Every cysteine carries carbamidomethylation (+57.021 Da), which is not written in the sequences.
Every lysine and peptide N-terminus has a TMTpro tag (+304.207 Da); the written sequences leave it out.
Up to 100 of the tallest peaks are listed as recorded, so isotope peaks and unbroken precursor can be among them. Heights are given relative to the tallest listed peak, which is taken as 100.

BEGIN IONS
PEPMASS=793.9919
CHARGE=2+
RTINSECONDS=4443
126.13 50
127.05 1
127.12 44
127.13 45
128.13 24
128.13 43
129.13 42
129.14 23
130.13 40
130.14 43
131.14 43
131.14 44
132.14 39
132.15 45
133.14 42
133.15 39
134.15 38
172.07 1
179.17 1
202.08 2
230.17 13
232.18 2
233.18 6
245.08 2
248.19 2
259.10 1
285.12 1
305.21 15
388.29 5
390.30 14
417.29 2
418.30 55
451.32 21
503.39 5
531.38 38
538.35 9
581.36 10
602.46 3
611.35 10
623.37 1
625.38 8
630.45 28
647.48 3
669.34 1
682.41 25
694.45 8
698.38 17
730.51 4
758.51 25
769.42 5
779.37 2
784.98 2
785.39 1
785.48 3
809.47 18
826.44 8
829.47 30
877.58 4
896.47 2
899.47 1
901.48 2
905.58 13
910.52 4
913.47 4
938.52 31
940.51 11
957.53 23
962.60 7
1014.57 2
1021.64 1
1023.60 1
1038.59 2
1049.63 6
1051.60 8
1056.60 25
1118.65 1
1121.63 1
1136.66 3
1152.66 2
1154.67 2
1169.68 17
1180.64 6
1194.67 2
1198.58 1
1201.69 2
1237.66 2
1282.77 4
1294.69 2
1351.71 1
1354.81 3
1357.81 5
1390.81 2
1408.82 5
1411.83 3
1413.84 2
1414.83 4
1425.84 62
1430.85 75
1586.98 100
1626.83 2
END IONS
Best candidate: LIVQFGSSK (very strong)
Mods: only the fixed ones
Calculated monoisotopic mass: 1585.9689 Da
Precursor mass error: +0.2 ppm
Bonds covered: 8 of 8
Precursor neutral mass: 1585.969 Da
Fragment matches: reporter 126.13, reporter 127.12, reporter 127.13, reporter 128.13, reporter 128.13, reporter 129.13, reporter 129.14, reporter 130.13, reporter 130.14, reporter 131.14, reporter 131.14, reporter 132.14, reporter 132.15, reporter 133.14, reporter 133.15, reporter 134.15, cleaved tag 305.21, a(1) 390.30, b(1) 418.30, y(1) 451.32, a(2) 503.39, b(2) 531.38, y(2) 538.35, a(3) 602.46, y(3) 625.38, b(3) 630.45, y(4) 682.41, a(4) 730.51, b(4) 758.51, precursor-H2O^2 784.98, precursor-NH3^2 785.48, y(5) 829.47, a(5) 877.58, b(5) 905.58, y(6)-NH3 940.51, y(6) 957.53, b(6) 962.60, a(7) 1021.64, y(7)-H2O 1038.59, b(7) 1049.63, y(7) 1056.60, b(8)-H2O 1118.65, b(8) 1136.66, y(8)-NH3 1152.66, y(8) 1169.68, precursor 1586.98

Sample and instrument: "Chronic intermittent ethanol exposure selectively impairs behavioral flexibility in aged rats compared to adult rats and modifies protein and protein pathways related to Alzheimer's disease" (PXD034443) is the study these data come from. The sample originates from Rattus norvegicus. Sample details: material: hippocampus; time: young adult (8 weeks old at start); tmt mix: ethanol gavage and water gavage rats; fraction: 23. The enzyme used for digestion was trypsin. The instrument in this experiment was Q Exactive HF.